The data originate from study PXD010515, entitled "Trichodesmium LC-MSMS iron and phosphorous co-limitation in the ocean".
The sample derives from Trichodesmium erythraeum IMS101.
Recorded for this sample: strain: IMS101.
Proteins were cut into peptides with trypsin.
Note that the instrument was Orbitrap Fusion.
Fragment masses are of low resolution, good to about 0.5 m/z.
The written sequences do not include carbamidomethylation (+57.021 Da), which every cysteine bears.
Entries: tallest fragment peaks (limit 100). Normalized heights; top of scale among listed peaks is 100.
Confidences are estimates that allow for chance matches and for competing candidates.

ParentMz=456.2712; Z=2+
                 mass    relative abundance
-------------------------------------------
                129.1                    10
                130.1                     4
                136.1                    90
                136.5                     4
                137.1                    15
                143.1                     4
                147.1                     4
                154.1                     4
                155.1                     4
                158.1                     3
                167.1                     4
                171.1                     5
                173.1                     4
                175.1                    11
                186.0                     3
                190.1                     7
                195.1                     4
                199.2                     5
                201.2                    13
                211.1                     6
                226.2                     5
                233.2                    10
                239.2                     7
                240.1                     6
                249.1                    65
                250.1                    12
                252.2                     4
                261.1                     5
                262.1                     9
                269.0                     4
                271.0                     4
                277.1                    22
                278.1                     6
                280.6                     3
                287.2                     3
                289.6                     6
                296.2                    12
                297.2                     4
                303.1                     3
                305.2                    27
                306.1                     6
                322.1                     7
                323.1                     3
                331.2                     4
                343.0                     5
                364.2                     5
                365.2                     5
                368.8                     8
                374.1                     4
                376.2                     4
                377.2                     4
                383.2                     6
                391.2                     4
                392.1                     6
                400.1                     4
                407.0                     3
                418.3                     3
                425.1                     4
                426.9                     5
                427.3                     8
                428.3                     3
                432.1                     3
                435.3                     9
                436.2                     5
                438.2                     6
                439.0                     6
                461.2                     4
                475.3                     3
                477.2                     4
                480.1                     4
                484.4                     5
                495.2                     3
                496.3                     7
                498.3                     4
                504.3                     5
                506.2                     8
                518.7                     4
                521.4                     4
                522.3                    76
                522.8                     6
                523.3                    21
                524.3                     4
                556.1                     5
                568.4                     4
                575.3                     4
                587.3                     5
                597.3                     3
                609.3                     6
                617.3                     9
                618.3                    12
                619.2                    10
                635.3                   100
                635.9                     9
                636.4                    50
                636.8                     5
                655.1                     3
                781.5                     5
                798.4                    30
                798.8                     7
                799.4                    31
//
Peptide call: LYLSLFR, probability 99%
Calculated monoisotopic mass: 910.5276 Da | Matched intensity: 47% | Backbone bonds with an ion: 6 of 6 | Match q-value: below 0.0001 | Measured neutral mass: 910.528 Da
Peak assignments: {"Y immonium": 136.1, "y1": 175.1, "a2": 249.1, "y4^2": 262.1, "b2": 277.1, "y2-NH3": 305.2, "y2": 322.1, "y3": 435.3, "b4": 477.2, "y4": 522.3, "y5-H2O": 617.3, "y5-NH3": 618.3, "y5": 635.3, "y6": 798.4}